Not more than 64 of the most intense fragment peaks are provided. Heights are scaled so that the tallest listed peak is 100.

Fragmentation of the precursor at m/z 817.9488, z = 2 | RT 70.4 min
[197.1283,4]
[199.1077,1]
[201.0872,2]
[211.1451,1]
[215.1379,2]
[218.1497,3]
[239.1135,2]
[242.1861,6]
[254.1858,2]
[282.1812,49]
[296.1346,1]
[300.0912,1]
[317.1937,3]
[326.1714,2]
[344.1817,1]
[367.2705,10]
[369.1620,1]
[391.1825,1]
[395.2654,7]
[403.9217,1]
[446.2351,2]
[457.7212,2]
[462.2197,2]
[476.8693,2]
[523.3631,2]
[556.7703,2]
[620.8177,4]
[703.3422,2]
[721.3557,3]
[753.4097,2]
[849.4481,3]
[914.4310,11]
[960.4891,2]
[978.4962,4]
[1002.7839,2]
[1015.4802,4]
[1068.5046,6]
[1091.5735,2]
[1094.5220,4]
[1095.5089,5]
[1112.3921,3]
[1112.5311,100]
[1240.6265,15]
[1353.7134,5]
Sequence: PALLKPTPNQEEAAR [0.99]
Elemental formula: C71H119N21O23
Theoretical neutral mass: 1633.8788 Da
Intensity explained: 82%
Bond coverage: 8 of 14
Protein: Carboxyl-terminal protease (prc, Q8KDJ6)
Observed mass: 1633.883 Da
Cleavage: one end was not made by the enzyme
Fragment annotation: 1112.5311 -> y10, 282.1812 -> b3, 1240.6265 -> y11, 914.4310 -> y8, 367.2705 -> a4, 395.2654 -> b4, 242.1861 -> int LK, 1353.7134 -> y12, 1095.5089 -> y10-NH3, 1094.5220 -> y10-H2O, 1015.4802 -> y9, 620.8177 -> y11²⁺, 317.1937 -> y3, 556.7703 -> y10²⁺, 446.2351 -> y4, 254.1858 -> a3, 457.7212 -> y8²⁺, 703.3422 -> y6, 523.3631 -> b5, 201.0872 -> int EA, 199.1077 -> int PT

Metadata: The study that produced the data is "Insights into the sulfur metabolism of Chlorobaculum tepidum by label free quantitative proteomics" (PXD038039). Organism of origin: Chlorobaculum tepidum TLS. Conditions of this sample: material: whole cell lysate; time: 40 hours post incubation. The digest was prepared with trypsin. Ions fragmented via HCD.